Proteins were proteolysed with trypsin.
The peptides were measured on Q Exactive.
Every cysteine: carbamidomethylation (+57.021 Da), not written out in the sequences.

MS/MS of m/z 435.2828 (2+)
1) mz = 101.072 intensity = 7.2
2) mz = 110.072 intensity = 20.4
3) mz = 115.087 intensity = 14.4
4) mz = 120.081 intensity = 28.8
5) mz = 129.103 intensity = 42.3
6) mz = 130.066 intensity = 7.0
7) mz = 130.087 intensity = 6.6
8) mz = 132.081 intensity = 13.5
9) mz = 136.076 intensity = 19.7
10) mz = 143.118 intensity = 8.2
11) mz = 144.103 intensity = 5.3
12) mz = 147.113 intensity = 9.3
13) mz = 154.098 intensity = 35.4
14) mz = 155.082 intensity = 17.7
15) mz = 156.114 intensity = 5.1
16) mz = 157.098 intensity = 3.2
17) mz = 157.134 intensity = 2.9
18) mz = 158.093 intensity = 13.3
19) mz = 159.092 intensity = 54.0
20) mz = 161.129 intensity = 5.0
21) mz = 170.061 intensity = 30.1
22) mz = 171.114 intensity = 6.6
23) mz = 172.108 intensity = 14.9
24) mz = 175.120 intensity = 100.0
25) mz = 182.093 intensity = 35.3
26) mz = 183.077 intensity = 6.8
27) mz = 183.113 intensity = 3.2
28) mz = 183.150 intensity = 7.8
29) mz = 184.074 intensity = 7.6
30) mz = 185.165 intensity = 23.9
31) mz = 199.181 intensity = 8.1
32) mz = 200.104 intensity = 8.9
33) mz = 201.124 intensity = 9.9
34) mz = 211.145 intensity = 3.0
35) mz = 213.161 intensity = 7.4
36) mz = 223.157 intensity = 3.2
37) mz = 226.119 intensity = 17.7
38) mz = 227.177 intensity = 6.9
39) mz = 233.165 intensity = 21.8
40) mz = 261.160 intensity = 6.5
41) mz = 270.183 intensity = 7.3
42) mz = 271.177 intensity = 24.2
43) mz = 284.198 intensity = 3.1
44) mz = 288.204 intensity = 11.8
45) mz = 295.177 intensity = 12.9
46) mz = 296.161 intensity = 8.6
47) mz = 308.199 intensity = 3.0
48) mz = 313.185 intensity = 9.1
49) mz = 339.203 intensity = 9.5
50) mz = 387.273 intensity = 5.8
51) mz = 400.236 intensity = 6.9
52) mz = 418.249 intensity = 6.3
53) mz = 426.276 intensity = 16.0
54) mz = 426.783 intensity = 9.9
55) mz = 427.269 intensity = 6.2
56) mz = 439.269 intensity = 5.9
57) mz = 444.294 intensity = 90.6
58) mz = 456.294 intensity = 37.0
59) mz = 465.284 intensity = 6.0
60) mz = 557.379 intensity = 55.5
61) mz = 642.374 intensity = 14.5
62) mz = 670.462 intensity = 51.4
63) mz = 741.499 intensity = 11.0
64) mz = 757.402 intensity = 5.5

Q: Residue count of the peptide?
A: A total of 8 residues.

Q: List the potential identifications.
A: QALLGVLR
Confidence: 99%

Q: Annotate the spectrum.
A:
ion	m/z
y1	175.120
y2	288.204
y3	387.273
y4	444.294
y5	557.379
y6	670.462
y7	741.499
b2	200.104
b3	313.185
b4	426.276
y1-NH3	158.093
y2-NH3	271.177
y4-NH3	427.269
b2-H2O	182.093
b2-NH3	183.077
b3-H2O	295.177
b3-NH3	296.161
b5-H2O	465.284
a1	101.072
a2	172.108
internal-GV-CO	129.103
internal-LG-CO	143.118
internal-GV	157.098
internal-LG	171.114
internal-VL-CO	185.165
internal-LL-CO	199.181
internal-VL	213.161
internal-LL	227.177
internal-LGV	270.183
internal-LLG	284.198